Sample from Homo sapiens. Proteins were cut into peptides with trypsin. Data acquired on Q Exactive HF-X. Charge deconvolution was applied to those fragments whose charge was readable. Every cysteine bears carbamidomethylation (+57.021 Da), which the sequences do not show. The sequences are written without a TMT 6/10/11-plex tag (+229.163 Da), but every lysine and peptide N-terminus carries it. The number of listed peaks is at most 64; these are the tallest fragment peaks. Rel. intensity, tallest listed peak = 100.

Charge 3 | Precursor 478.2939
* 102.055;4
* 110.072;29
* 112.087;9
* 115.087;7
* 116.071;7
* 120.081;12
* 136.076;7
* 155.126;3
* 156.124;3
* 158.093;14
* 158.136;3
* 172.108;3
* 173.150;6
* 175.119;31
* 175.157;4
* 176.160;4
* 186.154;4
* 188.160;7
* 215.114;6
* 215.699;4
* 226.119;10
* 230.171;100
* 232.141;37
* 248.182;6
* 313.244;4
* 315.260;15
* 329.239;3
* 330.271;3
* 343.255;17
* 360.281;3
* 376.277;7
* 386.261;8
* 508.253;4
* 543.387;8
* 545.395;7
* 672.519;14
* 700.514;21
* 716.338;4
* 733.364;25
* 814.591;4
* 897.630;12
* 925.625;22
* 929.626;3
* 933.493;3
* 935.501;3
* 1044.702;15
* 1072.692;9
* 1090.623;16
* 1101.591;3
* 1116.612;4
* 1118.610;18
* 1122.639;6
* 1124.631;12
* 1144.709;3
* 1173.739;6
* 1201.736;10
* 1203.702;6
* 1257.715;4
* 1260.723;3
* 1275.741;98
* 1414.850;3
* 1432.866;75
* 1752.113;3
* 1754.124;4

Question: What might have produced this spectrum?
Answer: IKPQFEGR (confidence 99%)

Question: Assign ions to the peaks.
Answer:
- imm E, 102.055
- imm R-NH3, 112.087
- imm F, 120.081
- y1-NH3+, 158.093
- y1+, 175.119
- y2-NH3+, 215.114
- tag ion, 230.171
- y2+, 232.141
- a1+, 315.260
- b1+, 343.255
- y4+, 508.253
- a2+, 672.519
- b2+, 700.514
- y6-NH3+, 716.338
- y6+, 733.364
- a4+, 897.630
- b4+, 925.625
- a5+, 1044.702
- b5+, 1072.692
- y7+, 1090.623
- a6+, 1173.739
- b6+, 1201.736
- precursor+, 1432.866

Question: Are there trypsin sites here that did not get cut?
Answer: None present.

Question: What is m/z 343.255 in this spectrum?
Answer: That's b1+ at m/z 343.255, in other words the first residue (I), charge 1+.

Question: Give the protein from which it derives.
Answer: Nucleolar protein 8 (NOL8, Q76FK4), residues 854 to 861.